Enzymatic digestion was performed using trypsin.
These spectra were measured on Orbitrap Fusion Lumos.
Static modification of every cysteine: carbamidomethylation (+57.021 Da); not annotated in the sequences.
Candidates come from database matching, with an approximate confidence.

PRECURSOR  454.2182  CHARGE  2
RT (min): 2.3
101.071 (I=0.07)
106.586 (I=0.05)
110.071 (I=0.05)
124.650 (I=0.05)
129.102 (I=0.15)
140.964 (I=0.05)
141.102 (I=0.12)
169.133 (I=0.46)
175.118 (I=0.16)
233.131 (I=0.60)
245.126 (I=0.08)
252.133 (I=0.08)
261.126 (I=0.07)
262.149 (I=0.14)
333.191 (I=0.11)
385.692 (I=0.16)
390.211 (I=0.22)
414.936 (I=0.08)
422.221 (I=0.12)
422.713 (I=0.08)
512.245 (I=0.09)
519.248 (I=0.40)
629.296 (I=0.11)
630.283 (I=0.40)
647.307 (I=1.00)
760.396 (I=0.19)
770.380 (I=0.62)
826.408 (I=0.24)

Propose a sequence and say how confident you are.
  M[+15.9949]LQENTR [99%]

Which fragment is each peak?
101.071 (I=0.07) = imm Q
106.586 (I=0.05) = unassigned
110.071 (I=0.05) = unassigned
124.650 (I=0.05) = unassigned
129.102 (I=0.15) = unassigned
140.964 (I=0.05) = unassigned
141.102 (I=0.12) = unassigned
169.133 (I=0.46) = unassigned
175.118 (I=0.16) = y1
233.131 (I=0.60) = a2
245.126 (I=0.08) = unassigned
252.133 (I=0.08) = unassigned
261.126 (I=0.07) = b2
262.149 (I=0.14) = unassigned
333.191 (I=0.11) = unassigned
385.692 (I=0.16) = unassigned
390.211 (I=0.22) = y3
414.936 (I=0.08) = unassigned
422.221 (I=0.12) = parent-CH4SO^2
422.713 (I=0.08) = unassigned
512.245 (I=0.09) = unassigned
519.248 (I=0.40) = y4
629.296 (I=0.11) = y5-H2O
630.283 (I=0.40) = y5-NH3
647.307 (I=1.00) = y5
760.396 (I=0.19) = y6
770.380 (I=0.62) = unassigned
826.408 (I=0.24) = unassigned